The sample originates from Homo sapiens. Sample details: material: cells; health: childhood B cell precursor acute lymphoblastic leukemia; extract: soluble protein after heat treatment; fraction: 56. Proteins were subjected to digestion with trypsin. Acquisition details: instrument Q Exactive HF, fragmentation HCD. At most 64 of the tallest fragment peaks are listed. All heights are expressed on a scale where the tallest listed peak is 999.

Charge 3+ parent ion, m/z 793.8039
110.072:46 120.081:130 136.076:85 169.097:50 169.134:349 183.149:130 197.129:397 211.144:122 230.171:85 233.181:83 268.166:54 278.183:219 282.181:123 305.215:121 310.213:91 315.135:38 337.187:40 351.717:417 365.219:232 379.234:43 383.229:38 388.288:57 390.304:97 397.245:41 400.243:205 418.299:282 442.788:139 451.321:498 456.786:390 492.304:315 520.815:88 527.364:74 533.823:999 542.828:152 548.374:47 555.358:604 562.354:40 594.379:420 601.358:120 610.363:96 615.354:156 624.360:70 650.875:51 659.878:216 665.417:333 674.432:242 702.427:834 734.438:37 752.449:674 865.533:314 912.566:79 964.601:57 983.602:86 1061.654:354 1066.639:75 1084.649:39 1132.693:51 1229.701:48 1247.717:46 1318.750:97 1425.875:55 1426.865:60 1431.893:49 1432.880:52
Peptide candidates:
  [TMTpro]-IHFPLATYAPVISAE[Methyl]K[TMTpro] (high, 90%)
Calculated monoisotopic mass: 2378.3859 Da
Error: +1.7 ppm
Share of listed intensity explained: 89%
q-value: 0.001
Measured neutral mass: 2378.390 Da
Interpreted peaks: 451.321 y1, 594.379 y2, 665.417 y3, 752.449 y4, 865.533 y5, 964.601 y6, 1061.654 y7, 1132.693 y8, 418.299 b1, 555.358 b2, 278.183 b2^2, 702.427 b3, 351.717 b3^2, 400.243 b4^2, 912.566 b5, 456.786 b5^2, 983.602 b6, 492.304 b6^2, 1084.649 b7, 542.828 b7^2, 1247.717 b8, 624.360 b8^2, 1318.750 b9, 659.878 b9^2, 734.438 y4-H2O, 1066.639 b7-H2O, 533.823 b7-H2O^2, 1229.701 b8-H2O, 615.354 b8-H2O^2, 650.875 b9-H2O^2, 390.304 a1, 527.364 a2, 674.432 a3, 169.097 AP internal, 169.134 PV-CO internal, 183.149 PL-CO internal, 197.129 PV internal, 211.144 PL internal, 268.166 APV internal, 282.181 PLA internal, 310.213 PVI internal, 383.229 PLAT internal, 397.245 PVIS internal, 110.072 immonium H, 120.081 immonium F, 136.076 immonium Y, 305.215 intact tag